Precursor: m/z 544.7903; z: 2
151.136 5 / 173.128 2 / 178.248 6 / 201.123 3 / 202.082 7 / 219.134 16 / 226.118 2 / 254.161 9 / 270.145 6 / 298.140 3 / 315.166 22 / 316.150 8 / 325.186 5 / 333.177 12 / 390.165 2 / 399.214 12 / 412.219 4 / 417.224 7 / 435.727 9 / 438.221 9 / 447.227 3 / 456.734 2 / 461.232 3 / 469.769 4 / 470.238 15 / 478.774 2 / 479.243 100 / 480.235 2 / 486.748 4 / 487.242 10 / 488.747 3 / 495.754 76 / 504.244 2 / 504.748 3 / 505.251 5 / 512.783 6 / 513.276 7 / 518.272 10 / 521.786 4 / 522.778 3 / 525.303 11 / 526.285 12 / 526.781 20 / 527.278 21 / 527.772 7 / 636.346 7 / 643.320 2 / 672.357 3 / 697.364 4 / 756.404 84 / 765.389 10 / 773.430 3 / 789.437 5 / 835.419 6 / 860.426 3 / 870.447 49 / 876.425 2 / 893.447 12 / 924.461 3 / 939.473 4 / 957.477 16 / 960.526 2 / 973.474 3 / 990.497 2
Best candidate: RPYEPINSI
Confidence: 0.99
Mass error: -0.1 ppm
Bond coverage: 6 of 8
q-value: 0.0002
Organism: Homo sapiens
Observed mass: 1087.566 Da
Identified fragments:
y2-H2O	201.123
internal NS	202.082
y2	219.134
b2	254.161
y3-H2O	315.166
y3-NH3	316.150
internal PIN	325.186
y3	333.177
internal PYE	390.165
b3-H2O	399.214
internal PINS	412.219
b3	417.224
b7^2+	435.727
b8-H2O^2+	470.238
b8^2+	479.243
y5-H2O	525.303
y5-NH3	526.285
b5	643.320
y6	672.357
b6	756.404
y7	835.419
b7	870.447
b8-H2O	939.473
b8	957.477

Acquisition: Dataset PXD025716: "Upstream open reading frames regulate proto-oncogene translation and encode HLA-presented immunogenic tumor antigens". The origin of the sample is Homo sapiens. The peptides were analyzed without enzymatic digestion. Ion dissociation was performed by CID.